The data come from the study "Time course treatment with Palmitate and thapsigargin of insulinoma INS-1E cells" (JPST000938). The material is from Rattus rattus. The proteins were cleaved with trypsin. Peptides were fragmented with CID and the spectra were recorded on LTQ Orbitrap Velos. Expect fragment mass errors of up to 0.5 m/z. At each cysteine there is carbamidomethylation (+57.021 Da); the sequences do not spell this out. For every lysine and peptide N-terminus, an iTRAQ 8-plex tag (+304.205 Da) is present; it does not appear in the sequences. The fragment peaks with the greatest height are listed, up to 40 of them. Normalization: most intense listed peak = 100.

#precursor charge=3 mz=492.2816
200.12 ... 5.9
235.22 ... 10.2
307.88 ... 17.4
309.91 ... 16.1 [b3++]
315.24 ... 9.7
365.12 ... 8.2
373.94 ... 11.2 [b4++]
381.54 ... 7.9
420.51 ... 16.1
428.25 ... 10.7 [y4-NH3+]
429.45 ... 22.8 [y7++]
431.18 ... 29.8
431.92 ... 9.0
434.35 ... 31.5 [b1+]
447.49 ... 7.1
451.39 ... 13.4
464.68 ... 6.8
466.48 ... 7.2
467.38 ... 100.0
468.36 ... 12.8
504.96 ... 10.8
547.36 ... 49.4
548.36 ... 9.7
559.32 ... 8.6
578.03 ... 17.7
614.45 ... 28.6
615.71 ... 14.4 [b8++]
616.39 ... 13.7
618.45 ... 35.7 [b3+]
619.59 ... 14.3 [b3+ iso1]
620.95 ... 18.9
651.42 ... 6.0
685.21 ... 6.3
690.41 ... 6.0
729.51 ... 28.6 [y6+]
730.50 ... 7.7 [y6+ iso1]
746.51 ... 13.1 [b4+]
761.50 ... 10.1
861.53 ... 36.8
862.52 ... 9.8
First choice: EALQRQQAAR
Probability: 65%
Next best: EQVEAYK - 10%